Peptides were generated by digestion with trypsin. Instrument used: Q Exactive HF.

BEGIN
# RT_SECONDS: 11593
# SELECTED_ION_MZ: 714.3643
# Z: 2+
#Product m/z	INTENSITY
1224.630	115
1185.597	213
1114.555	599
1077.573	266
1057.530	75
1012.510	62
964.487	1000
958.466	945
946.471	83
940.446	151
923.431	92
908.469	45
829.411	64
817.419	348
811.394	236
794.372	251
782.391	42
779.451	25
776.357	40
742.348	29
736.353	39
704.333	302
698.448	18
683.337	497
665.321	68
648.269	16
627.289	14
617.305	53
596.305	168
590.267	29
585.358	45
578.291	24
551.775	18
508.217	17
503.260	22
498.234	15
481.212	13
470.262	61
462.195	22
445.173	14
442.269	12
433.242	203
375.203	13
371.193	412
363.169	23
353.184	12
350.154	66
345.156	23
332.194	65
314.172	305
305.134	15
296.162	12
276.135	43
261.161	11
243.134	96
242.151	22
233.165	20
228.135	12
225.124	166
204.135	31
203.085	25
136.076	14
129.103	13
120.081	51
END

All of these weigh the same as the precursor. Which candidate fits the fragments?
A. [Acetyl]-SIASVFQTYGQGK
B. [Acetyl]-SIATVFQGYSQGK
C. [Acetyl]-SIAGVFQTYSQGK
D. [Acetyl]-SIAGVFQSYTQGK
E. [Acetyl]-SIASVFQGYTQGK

Option D. Looking at matched b and y ions, we get 6 for A, 6 for B, 12 for C, 14 for D and 8 for E.

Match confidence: 0.99
Peaks accounted for:
y2	204.14
y3	332.19
y4	433.24
y5	596.31
y6	683.34
y7	811.39
y8	958.47
y9	1057.53
y10	1114.56
y11	1185.60
b2	243.13
b3	314.17
b4	371.19
b5	470.26
y1-18	129.10
y5-18	578.29
y6-18	665.32
y7-17	794.37
y8-18	940.45
b2-18	225.12
b3-18	296.16
b4-18	353.18
a5	442.27
internal AGV	228.14
internal IAG	242.15
internal FQ	276.14
internal FQS-18	345.16
internal FQS	363.17
internal VFQ	375.20
immonium F	120.08
immonium Y	136.08